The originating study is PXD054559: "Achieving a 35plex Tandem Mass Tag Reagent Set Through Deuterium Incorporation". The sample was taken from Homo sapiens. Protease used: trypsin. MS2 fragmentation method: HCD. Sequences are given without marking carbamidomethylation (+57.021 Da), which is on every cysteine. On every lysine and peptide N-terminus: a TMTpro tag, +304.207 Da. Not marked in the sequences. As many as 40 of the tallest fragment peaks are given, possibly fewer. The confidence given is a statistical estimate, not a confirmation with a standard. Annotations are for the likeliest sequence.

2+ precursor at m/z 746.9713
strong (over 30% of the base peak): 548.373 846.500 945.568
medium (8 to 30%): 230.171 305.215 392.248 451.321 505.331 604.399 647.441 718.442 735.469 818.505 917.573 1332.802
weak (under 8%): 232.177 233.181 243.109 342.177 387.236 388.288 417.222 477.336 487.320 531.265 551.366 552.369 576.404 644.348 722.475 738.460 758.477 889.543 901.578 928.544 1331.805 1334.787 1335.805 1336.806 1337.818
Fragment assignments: 243.11 -> NQ internal, 305.22 -> intact tag, 342.18 -> VNQ internal, 392.25 -> b(1), 451.32 -> y(1), 477.34 -> a(2), 487.32 -> b(2)-18, 505.33 -> b(2), 548.37 -> y(2), 576.40 -> a(3), 604.40 -> b(3), 647.44 -> y(3), 718.44 -> b(4), 738.46 -> p-17(2+), 758.48 -> y(4)-17, 818.51 -> a(5), 846.50 -> b(5), 889.54 -> y(5), 917.57 -> a(6), 928.54 -> b(6)-17, 945.57 -> b(6)
Sequence: SLVNQVPK
Posterior probability: 99%
Modified residues: only the fixed ones
Mass error: +0.7 ppm
Share of listed intensity explained: 80%
Backbone bonds with an ion: 7 of 7
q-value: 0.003
Organism: Homo sapiens
Peptide ends: one end was not made by the enzyme
Order not shown by the fragments: none